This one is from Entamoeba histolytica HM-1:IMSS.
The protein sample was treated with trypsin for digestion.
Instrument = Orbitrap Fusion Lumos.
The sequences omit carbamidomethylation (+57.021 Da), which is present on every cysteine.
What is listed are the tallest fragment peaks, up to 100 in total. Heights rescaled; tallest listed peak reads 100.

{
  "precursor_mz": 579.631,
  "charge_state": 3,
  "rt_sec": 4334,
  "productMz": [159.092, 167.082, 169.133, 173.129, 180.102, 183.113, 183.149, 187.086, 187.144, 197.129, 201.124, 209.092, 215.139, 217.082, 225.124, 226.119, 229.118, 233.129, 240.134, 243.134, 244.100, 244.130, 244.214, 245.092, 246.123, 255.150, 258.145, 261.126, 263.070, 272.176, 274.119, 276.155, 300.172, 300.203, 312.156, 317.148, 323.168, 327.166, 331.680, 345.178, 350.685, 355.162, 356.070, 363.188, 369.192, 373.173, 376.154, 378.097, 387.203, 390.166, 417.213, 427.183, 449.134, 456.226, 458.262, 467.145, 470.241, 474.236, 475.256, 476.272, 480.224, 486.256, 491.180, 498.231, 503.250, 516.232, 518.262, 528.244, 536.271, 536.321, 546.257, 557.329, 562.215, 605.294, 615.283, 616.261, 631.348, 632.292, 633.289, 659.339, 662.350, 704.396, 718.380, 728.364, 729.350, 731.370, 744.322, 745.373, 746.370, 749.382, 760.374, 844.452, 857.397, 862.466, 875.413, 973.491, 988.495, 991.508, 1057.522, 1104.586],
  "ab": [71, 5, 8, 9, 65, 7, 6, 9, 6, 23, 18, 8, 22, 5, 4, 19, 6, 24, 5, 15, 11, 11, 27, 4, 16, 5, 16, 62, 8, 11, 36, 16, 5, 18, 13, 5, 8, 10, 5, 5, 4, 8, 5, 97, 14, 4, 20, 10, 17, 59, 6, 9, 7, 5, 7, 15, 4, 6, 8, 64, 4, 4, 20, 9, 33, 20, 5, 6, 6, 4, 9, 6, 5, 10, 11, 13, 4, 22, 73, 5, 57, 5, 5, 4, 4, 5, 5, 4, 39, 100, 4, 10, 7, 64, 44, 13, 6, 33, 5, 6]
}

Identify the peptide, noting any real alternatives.
DKPYEIELSWISEK (0.99)

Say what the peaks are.
y6+ = 749.382; y3+ = 363.188; b5+ = 633.289; immonium W = 159.092; y7+ = 862.466; y4+ = 476.272; int(PYE) = 390.166; y5+ = 662.350; b7+ = 875.413; b6+ = 746.370; int(SW) = 274.119; int(PYEI) = 503.250; y8+ = 991.508; int(EI-CO) = 215.139; int(PYEIE) = 632.292; b2-H2O+ = 226.119; int(LS) = 201.124; int(LSW) = 387.203; y2-H2O+ = 258.145; y2+ = 276.155; int(SW-CO) = 246.123; int(EI) = 243.134; int(LSW-H2O) = 369.192; y8-H2O+ = 973.491; b5-NH3+ = 616.261; b2+ = 244.130; int(WI-CO) = 272.176; b5-H2O+ = 615.283; a5+ = 605.294; y7-H2O+ = 844.452; int(LS-CO) = 173.129; b3-H2O+ = 323.168; y4-H2O+ = 458.262; int(LS-H2O) = 183.113; b7-H2O+ = 857.397; int(SWIS) = 474.236; b8+ = 988.495; y9+ = 1104.586; b9-H2O+ = 1057.522; int(WI) = 300.172; int(SE) = 217.082; y5++ = 331.680; int(KPYE) = 518.262; b12++ = 731.370; a6+ = 718.380; y3-H2O+ = 345.178; b5++ = 317.148; int(PYEIEL) = 745.373; b6-H2O+ = 728.364; b6-NH3+ = 729.350; int(EI-H2O) = 225.124

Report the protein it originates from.
Proteasome subunit alpha type (EHI_029210, C4MAW8), residues 206 to 219 (other genes whose proteins hold it: 1).